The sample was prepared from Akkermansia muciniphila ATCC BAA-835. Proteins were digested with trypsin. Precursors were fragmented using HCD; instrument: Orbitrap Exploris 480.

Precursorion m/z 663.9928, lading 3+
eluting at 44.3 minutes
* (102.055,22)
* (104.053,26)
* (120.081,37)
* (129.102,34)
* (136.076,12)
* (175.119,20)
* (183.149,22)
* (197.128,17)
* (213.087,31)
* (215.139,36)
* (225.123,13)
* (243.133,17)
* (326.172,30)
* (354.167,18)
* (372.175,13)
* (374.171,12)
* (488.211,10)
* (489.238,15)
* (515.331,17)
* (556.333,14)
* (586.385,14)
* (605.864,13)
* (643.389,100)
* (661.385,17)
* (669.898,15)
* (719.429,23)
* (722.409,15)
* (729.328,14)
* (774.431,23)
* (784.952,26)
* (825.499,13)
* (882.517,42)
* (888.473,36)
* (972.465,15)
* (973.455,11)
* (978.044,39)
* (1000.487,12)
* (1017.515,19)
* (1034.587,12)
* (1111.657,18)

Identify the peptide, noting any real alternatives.
EIELEDPFENMGAQLVR
Est. probability: 0.99

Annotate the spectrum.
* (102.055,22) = a1
* (104.053,26) = imm(M)
* (120.081,37) = imm(F)
* (129.102,34) = ?
* (136.076,12) = ?
* (175.119,20) = y1
* (183.149,22) = ?
* (197.128,17) = ?
* (213.087,31) = internal-DP
* (215.139,36) = a2
* (225.123,13) = b2-H2O
* (243.133,17) = b2
* (326.172,30) = ?
* (354.167,18) = b3-H2O
* (372.175,13) = b3
* (374.171,12) = internal-PFE
* (488.211,10) = internal-PFEN
* (489.238,15) = ?
* (515.331,17) = y4
* (556.333,14) = ?
* (586.385,14) = ?
* (605.864,13) = ?
* (643.389,100) = y6
* (661.385,17) = ?
* (669.898,15) = ?
* (719.429,23) = ?
* (722.409,15) = ?
* (729.328,14) = b6
* (774.431,23) = y7
* (784.952,26) = ?
* (825.499,13) = ?
* (882.517,42) = ?
* (888.473,36) = y8
* (972.465,15) = ?
* (973.455,11) = b8
* (978.044,39) = ?
* (1000.487,12) = y9-NH3
* (1017.515,19) = y9
* (1034.587,12) = ?
* (1111.657,18) = ?

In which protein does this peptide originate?
Chaperonin GroEL (groEL, B2UKV8), residues 58 to 74.

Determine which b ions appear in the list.
b2, b3, b6 and b8.

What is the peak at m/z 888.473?
The peak at m/z 888.473 is assigned to y8, which represents the last 8 residues (NMGAQLVR), charge 1+.